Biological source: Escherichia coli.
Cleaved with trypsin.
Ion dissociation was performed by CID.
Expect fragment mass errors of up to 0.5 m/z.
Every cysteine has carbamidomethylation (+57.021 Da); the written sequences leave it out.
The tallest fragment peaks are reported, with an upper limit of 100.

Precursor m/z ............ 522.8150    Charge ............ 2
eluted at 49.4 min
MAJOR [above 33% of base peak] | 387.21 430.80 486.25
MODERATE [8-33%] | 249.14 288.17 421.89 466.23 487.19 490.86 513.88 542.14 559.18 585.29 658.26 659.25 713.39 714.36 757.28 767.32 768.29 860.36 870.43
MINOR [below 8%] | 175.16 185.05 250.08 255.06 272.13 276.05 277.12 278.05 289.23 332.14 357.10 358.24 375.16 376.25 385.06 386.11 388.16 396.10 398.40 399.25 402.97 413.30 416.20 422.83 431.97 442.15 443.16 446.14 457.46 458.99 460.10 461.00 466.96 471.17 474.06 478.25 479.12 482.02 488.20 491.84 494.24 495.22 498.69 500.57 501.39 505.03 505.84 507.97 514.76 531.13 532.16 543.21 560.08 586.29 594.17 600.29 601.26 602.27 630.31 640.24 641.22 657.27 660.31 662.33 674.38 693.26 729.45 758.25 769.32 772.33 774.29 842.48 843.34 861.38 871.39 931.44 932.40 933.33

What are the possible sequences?
LAM[Oxidation]QVVVLR
Certainty: 0.99

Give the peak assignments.
m/z 175.16: y1
m/z 185.05: b2
m/z 288.17: y2
m/z 332.14: b3
m/z 387.21: y3
m/z 388.16: y3 isotope
m/z 430.80: y7 2+
m/z 460.10: b4
m/z 466.23: y8 2+
m/z 486.25: y4
m/z 487.19: y4 isotope
m/z 513.88: precursor-H2O 2+
m/z 542.14: b5-NH3
m/z 543.21: b5-NH3 isotope
m/z 559.18: b5
m/z 560.08: b5 isotope
m/z 585.29: y5
m/z 586.29: y5 isotope
m/z 641.22: b6-NH3
m/z 658.26: b6
m/z 659.25: b6 isotope
m/z 713.39: y6
m/z 714.36: y6 isotope
m/z 757.28: b7
m/z 758.25: b7 isotope
m/z 843.34: y7-NH3
m/z 860.36: y7
m/z 861.38: y7 isotope
m/z 870.43: b8
m/z 871.39: b8 isotope

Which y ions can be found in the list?
y1, y2, y3, y4, y5, y6, y7 and y8.

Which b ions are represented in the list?
b2, b3, b4, b5, b6, b7 and b8.

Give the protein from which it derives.
Glycine--tRNA ligase beta subunit (glyS, P67031), residues 614 to 622.

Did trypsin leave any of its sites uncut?
Missed sites: 0.